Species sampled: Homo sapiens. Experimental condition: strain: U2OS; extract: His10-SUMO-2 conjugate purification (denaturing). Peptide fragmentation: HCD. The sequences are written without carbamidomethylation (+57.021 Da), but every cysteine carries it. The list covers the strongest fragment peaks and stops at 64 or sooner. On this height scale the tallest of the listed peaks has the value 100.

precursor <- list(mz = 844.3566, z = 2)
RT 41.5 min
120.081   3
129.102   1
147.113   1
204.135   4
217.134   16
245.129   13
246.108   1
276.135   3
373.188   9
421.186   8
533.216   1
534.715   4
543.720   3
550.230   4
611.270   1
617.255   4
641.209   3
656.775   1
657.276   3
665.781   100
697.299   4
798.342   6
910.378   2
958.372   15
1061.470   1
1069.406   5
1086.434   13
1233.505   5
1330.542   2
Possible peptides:
1. (carb)-GEKPFQCTFEGCGK | 0.90
Modified residues: carbamylation on the N-terminus; Molecular formula: C71H106N20O24S2; Calculated monoisotopic mass: 1686.7130 Da; Precursor mass error: -8.5 ppm; Stretches of unproven order: G1-K3, G11-C12
Ions assigned:
  665.781 y11^2
  217.134 PF-CO internal
  958.372 y8
  245.129 PF internal
  1086.434 y9
  373.188 PFQ internal
  421.186 y4
  798.342 y7
  1233.505 y10
  1069.406 y9-NH3
  550.230 y5
  697.299 y6
  617.255 y10^2
  204.135 y2
  534.715 y9-H2O^2
  543.720 y9^2
  657.276 y11-NH3^2
  120.081 imm(F)
  276.135 FQ internal
  1330.542 y11
  656.775 y11-H2O^2
  533.216 PFQC internal
  129.102 y1-H2O
  147.113 y1